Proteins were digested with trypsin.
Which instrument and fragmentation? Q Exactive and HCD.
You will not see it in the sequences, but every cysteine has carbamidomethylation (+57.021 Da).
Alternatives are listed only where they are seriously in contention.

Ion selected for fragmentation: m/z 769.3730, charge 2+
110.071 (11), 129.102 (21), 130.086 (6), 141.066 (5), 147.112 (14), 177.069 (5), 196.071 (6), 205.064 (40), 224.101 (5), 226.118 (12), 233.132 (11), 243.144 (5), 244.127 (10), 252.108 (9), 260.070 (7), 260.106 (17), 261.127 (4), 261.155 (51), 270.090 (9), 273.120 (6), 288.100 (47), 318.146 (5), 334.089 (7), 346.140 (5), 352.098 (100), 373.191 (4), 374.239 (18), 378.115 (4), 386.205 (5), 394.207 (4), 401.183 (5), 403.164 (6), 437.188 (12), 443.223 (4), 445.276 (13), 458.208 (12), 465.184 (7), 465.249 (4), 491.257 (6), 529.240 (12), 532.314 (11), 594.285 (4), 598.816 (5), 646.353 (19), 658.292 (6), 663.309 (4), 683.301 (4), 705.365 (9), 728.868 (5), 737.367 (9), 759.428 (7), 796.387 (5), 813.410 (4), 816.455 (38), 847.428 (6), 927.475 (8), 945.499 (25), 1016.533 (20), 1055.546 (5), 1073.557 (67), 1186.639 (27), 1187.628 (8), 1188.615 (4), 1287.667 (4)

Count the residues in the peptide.
It contains 15 residues.

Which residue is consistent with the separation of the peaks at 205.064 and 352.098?
Here the gap is 147.034, a match for methionine (M) with oxidation with its residue mass of 147.035.

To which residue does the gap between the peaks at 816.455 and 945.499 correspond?
The peaks are 129.044 apart, matching glutamate (E) with residue mass 129.043.

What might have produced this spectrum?
M[Oxidation]GM[Oxidation]LGAEGLNSAINK - 99%

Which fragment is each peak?
147.112: y1
261.155: y2
374.239: y3
445.276: y4
646.353: y6
759.428: y7
816.455: y8
945.499: y9
1016.533: y10
1073.557: y11
1186.639: y12
205.064: b2
352.098: b3
465.184: b4
129.102: y1-H2O
130.086: y1-NH3
243.144: y2-H2O
244.127: y2-NH3
1055.546: y11-H2O
141.066: b2-CH4SO
288.100: b3-CH4SO
334.089: b3-H2O
401.183: b4-CH4SO
458.208: b5-CH4SO
529.240: b6-CH4SO
177.069: a2
437.188: a4
737.367: parent-CH4SO^2
233.132: int. M[Oxidation]L-CO
261.127: int. M[Oxidation]L
273.120: int. NSA
318.146: int. GM[Oxidation]L
386.205: int. LNSA

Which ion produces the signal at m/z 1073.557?
Ion: y11. m/z: 1073.557. Corresponds to the last 11 residues (GAEGLNSAINK), charge 1+.

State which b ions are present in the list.
b2, b3 and b4.

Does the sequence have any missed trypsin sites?
No.